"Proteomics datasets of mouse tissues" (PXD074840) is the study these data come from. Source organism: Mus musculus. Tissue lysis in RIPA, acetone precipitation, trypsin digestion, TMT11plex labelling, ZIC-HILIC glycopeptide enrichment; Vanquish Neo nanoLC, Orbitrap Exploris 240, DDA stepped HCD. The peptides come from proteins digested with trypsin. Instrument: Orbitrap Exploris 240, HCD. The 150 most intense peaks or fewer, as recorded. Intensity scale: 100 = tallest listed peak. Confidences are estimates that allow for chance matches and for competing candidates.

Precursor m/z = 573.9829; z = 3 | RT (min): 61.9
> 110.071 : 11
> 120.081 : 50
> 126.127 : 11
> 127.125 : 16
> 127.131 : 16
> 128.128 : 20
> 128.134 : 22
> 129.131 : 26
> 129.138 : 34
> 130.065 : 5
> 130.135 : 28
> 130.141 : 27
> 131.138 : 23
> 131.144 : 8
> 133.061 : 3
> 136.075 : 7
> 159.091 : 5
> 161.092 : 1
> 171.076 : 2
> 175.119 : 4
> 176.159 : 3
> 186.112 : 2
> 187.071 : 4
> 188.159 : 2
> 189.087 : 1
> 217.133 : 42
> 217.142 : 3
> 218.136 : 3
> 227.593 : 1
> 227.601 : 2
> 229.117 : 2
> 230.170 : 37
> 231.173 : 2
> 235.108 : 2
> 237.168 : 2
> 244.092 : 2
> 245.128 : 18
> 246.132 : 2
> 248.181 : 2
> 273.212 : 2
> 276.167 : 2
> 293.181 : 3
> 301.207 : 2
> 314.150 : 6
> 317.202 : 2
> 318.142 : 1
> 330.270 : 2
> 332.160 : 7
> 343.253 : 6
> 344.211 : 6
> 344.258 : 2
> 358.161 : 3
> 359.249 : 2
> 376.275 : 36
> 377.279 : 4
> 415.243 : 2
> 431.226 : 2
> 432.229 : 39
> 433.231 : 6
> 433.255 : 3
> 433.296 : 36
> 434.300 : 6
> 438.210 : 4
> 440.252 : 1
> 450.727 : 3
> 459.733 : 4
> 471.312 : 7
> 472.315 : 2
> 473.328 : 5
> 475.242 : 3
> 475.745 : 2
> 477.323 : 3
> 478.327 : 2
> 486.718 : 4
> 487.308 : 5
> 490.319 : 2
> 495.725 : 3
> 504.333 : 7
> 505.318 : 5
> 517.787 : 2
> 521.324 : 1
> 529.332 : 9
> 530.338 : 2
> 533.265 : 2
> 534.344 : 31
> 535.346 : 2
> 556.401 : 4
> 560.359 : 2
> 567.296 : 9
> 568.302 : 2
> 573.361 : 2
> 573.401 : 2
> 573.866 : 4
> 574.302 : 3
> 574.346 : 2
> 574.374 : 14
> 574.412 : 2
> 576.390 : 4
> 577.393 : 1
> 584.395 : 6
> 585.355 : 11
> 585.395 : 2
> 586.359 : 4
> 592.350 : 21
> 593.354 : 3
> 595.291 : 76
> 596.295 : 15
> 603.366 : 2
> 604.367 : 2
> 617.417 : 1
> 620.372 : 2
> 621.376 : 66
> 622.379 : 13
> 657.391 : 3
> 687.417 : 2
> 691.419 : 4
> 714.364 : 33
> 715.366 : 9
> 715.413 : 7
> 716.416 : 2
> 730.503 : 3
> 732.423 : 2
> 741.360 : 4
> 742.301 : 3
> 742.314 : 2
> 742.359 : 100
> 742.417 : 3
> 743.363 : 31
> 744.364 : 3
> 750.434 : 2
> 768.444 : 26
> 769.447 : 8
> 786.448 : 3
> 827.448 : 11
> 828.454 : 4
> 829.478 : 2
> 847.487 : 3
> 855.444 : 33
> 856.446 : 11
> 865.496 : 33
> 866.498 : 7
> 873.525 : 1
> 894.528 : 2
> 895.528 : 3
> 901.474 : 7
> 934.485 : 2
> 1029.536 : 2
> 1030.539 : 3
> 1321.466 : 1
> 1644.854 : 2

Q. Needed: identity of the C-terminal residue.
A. The residue is lysine (K).

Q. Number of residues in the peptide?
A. A total of 11 residues.

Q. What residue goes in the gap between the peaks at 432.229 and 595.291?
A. The gap amounts to 163.062; the matching residue is tyrosine (Y) at residue mass 163.063.

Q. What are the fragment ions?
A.
376.275: y1
433.296: y2
534.344: y3
621.376: y4
768.444: y5
865.496: y6
433.255: y6(2+)
317.202: b1
432.229: b2
595.291: b3
742.359: b4
855.444: b5
359.249: y1-NH3
603.366: y4-H2O
750.434: y5-H2O
847.487: y6-H2O
934.485: b6-H2O
567.296: a3
714.364: a4
827.448: a5
161.092: internal ST-CO
171.076: internal ST-H2O
189.087: internal ST
217.133: internal PF-CO
235.108: internal FS
245.128: internal PF
314.150: internal PFS-H2O
332.160: internal PFS
120.081: F immonium
136.075: Y immonium
230.170: cleaved tag
126.127: reporter
127.125: reporter
127.131: reporter
128.128: reporter
128.134: reporter
129.131: reporter
129.138: reporter
130.135: reporter
130.141: reporter
131.138: reporter
131.144: reporter
218.136: internal PF-CO iso1
231.173: cleaved tag iso1
246.132: internal PF iso1
377.279: y1 iso1
433.231: b2 iso1
434.300: y2 iso1
535.346: y3 iso1
568.302: a3 iso1
596.295: b3 iso1
604.367: y4-H2O iso1
622.379: y4 iso1
715.366: a4 iso1
743.363: b4 iso1
744.364: b4 iso2
769.447: y5 iso1
828.454: a5 iso1
856.446: b5 iso1
866.498: y6 iso1

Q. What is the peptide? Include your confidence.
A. [TMT6plex]-SDYFIPFSTGK[TMT6plex], probability 99%